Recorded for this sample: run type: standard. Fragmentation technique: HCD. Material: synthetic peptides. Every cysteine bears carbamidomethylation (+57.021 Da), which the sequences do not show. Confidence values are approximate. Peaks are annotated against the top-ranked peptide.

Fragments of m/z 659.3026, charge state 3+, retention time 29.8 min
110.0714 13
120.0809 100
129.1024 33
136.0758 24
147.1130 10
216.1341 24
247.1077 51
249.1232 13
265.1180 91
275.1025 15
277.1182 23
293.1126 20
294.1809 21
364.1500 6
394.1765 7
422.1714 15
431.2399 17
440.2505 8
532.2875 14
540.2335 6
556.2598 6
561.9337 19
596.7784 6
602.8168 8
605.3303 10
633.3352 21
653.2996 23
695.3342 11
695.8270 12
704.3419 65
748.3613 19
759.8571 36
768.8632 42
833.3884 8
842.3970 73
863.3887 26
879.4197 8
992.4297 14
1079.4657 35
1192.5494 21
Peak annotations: {"H immonium": 110.0714, "F immonium": 120.0809, "y1-18": 129.1024, "Y immonium": 136.0758, "y1": 147.1130, "internal SK": 216.1341, "internal FE-28": 249.1232, "a2": 265.1180, "b2-18": 275.1025, "internal FE": 277.1182, "b2": 293.1126, "y2": 294.1809, "internal FES": 364.1500, "b3-18": 422.1714, "y3": 431.2399, "y4": 532.2875, "y9^2+": 540.2335, "y14^3+": 561.9337, "y10^2+": 596.7784, "y5": 633.3352, "parent-18^3+": 653.2996, "y12-18^2+": 695.3342, "y12-17^2+": 695.8270, "y12^2+": 704.3419, "y6": 748.3613, "y13-18^2+": 759.8571, "y13^2+": 768.8632, "y14-18^2+": 833.3884, "y14^2+": 842.3970, "y7": 863.3887, "b7-18": 879.4197, "y8": 992.4297, "y9": 1079.4657, "y10": 1192.5494}
Candidate: EYFESKLSEDDTTHFK
Chance of being right: 99%
Modifications: none
Error: +0.6 ppm
Backbone bonds with an ion: 13 of 15
Observed mass: 1974.886 Da